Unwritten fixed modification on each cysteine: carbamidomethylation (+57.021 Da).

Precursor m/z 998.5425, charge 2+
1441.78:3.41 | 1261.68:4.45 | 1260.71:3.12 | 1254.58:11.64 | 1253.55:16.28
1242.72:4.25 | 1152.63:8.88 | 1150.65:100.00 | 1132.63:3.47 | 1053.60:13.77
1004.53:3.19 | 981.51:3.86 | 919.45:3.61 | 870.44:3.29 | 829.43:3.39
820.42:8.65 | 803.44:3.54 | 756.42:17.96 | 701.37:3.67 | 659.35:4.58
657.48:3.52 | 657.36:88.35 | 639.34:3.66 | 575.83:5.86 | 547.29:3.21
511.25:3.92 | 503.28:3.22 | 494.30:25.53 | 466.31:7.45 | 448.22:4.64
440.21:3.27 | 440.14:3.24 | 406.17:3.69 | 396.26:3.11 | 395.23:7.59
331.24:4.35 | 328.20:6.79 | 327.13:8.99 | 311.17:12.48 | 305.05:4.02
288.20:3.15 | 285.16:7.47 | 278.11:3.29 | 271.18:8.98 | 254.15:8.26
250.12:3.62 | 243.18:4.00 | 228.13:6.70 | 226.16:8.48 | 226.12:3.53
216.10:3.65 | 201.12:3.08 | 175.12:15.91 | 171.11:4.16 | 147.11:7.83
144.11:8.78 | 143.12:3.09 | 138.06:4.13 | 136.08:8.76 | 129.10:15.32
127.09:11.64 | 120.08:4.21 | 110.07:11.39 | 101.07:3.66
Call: [+43.0058]-KVGINYQPPTVVPGGDLAK (favoured); K[+43.0058]VGINYQPPTVVPGGDLAK (outside chance)
What each peak is, assuming the first:
y1+: 147.11
y3+: 331.24
y5+: 503.28
y7+: 657.36
y8+: 756.42
y11+: 1053.60
y12+: 1150.65
y12++: 575.83
y14+: 1441.78
b2+: 271.18
b3+: 328.20
y1-H2O+: 129.10
y2-NH3+: 201.12
y7-H2O+: 639.34
y12-H2O+: 1132.63
y13-H2O+: 1260.71
y13-NH3+: 1261.68
b2-NH3+: 254.15
b3-NH3+: 311.17
b6-NH3+: 701.37
b7-NH3+: 829.43
a1+: 144.11
a2+: 243.18
int(GI-CO): 143.12
int(GI): 171.11
int(QP): 226.12
int(IN): 228.13
int(NY-CO): 250.12
int(NY): 278.11
int(GIN): 285.16
int(PGGD): 327.13
int(PPTV): 395.23
int(NYQ): 406.17
int(PGGDL): 440.21
int(GINY): 448.22
int(PPTVV): 494.30
int(PGGDLA): 511.25
imm Q: 101.07
imm Y: 136.08

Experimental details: Sample: Homo sapiens. Recorded for this sample: material: kidney tissue; method: LC-MS/MS, Q Exactive HF. The fragmentation method was HCD.